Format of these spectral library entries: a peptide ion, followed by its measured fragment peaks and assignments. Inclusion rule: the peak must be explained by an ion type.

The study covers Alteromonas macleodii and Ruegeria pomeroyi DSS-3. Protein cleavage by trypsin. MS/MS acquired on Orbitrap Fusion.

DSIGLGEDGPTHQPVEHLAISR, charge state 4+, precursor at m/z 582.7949
158.092	10	y1-NH3
175.071	44	a2
175.119	100	y1
203.065	35	b2
228.133	51	GLG internal
258.144	9	SIG internal
262.150	9	y2
298.139	31	b3-H2O
322.188	12	HLA internal
348.710	9	y6^2+
373.170	10	b4
375.235	12	y3
446.273	51	y4
511.295	16	y9^2+
514.606	11	y14^3+
514.937	11	y14^3+ isotope
552.947	10	y15^3+
559.355	39	y5
614.972	29	y17^3+
615.308	54	y17^3+ isotope
643.853	14	y11^2+
771.415	42	y14^2+
825.462	27	y7
828.919	35	y15^2+
907.498	14	y8-NH3
921.956	40	y17^2+
1021.574	64	y9
Est. probability: 0.99